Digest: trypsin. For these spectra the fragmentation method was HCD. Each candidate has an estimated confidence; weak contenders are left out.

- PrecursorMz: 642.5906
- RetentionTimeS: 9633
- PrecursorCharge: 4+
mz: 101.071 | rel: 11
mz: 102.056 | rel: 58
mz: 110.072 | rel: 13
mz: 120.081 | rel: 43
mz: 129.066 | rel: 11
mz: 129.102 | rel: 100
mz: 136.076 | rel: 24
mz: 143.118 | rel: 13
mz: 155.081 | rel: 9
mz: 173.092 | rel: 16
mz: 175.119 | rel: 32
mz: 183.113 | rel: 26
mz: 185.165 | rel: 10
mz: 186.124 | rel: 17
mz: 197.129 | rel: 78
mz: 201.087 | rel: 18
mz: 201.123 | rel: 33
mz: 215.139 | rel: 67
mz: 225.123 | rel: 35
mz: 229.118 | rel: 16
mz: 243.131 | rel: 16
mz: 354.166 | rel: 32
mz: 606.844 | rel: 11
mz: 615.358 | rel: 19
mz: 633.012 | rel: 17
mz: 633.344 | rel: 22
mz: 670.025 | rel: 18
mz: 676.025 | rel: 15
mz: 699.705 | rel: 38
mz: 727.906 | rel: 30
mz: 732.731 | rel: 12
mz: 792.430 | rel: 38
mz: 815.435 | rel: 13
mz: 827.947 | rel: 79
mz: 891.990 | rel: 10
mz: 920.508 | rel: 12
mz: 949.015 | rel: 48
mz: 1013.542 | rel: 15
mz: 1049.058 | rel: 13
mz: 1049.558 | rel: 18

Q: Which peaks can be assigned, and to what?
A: 175.119 y1; 615.358 y5; 815.435 y7; 606.844 y10++; 727.906 y12++; 792.430 y13++; 827.947 y14++; 891.990 y15++; 920.508 y16++; 949.015 y17++; 633.012 y17+++; 1013.542 y18++; 676.025 y18+++; 1049.058 y19++; 699.705 y19+++; 732.731 y20+++; 243.131 b2; 225.123 b2-H2O; 354.166 b3-H2O; 102.056 a1; 215.139 a2; 173.092 int AE-CO; 186.124 int GK; 201.087 int AE; 201.123 int EV-CO; 229.118 int EV; 101.071 immonium Q; 633.344 y17+++ iso1; 1049.558 y19++ iso1

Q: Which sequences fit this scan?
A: ELEVAEGGKAELERLQAEAQQLR - 0.99

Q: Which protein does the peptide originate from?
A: Hsp90 co-chaperone Cdc37 (CDC37, Q16543), residues 70 to 92.

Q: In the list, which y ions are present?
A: y1, y5, y7, y10, y12, y13, y14, y15, y16, y17, y18, y19 and y20.